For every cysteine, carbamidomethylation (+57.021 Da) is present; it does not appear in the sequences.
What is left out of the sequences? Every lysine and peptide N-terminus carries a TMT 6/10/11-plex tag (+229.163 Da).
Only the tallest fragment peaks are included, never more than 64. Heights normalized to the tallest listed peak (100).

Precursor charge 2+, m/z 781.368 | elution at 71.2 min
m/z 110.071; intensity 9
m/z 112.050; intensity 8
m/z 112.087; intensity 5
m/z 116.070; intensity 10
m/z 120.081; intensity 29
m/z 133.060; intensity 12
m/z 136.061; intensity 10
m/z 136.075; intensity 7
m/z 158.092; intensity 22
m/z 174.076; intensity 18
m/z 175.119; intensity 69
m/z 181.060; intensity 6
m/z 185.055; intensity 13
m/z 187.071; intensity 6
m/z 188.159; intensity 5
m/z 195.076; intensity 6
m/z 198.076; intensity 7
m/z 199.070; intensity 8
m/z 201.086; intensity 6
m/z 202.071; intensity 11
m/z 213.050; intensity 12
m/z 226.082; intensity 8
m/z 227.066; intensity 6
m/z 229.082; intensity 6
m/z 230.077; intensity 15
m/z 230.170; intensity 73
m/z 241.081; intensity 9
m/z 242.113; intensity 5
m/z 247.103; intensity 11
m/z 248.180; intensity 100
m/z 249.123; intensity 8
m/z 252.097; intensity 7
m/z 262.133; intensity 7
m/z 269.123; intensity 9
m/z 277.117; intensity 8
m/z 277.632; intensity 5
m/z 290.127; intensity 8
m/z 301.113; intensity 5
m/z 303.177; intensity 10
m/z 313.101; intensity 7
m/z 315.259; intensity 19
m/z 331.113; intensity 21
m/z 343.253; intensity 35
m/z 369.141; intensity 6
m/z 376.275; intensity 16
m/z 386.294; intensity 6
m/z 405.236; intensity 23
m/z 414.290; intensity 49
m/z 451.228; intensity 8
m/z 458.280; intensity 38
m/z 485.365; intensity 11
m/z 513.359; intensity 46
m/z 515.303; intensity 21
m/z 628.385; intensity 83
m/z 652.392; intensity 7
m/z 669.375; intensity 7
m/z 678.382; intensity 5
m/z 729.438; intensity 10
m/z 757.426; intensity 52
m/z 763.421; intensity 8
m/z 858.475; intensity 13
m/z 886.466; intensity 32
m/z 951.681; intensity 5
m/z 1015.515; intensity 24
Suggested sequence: LAVDEEENADNN
P(correct): 0.90
Alternatives: none
Modifications: only the fixed ones
Chemical formula: C60[13C]4H101N16[15N]O28
Monoisotopic mass: 1560.7106 Da
Intensity explained: 43%
Source protein: Transferrin receptor protein 1 (TFRC, P02786)
Location: 40-51
Peptide ends: one end was not made by the enzyme
Stretches of unproven order: N8-D10
Explained peaks: 628.385 [b4], 230.170 [intact tag], 757.426 [b5], 414.290 [b2], 513.359 [b3], 343.253 [b1], 886.466 [b6], 1015.515 [b7], 315.259 [a1], 230.077 [y2-NH3], 858.475 [a6], 133.060 [y1], 247.103 [y2], 485.365 [a3], 386.294 [a2], 301.113 [int(NAD)]

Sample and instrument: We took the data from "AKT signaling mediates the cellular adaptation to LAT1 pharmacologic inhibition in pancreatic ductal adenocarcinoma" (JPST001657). Species: Homo sapiens. Sample details: strain: MIA PaCa-2; material: cells. Protease used: trypsin. What were the spectra measured on? Q Exactive.